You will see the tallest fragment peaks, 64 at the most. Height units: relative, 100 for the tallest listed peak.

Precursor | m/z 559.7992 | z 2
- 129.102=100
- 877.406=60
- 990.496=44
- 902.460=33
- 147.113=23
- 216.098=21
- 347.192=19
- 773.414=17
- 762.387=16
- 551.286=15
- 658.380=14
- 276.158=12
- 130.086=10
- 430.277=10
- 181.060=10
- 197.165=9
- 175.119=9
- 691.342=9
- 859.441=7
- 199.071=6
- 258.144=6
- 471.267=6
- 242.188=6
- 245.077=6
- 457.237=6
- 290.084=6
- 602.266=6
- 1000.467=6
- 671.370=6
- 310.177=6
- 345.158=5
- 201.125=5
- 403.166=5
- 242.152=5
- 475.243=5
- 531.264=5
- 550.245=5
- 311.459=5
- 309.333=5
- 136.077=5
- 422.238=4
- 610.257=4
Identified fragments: y1 +K = 147.113; y2 +E = 276.158; y3 +A = 347.192; y4 +Q = 475.243; y6 +CI = 691.342; y7 +A = 762.387; y8 +D = 877.406; y9 +L = 990.496; b2 +KL = 242.188; b5 +DAC = 531.264; y1-H2O = 129.102; y1-NH3 = 130.086; y2-H2O = 258.144; y4-H2O = 457.237; precursor-NH3^2 = 551.286; int IQ = 242.152; int CIQ = 345.158; int LDAC = 403.166
Best candidate: KLDACIQAEK
ID confidence: 0.99
Other candidates: none found
Chemical formula: C47H83N13O16S | Calculated monoisotopic mass: 1117.5801 Da | Precursor error: +3.3 ppm | Intensity explained: 62% | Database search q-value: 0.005 | Protein: Vitellogenin domain-containing protein (RvY_01091-1, A0A1D1UL60) | Position in protein: 231-240 | Measured neutral mass: 1117.584 Da | Order not fixed by the main ion series: none

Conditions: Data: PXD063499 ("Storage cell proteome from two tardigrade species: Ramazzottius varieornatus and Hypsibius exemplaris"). Species listed for the study: Ramazzottius varieornatus and Hypsibius exemplaris. The digest was prepared with trypsin. Run on Orbitrap Exploris 480, fragmented with HCD.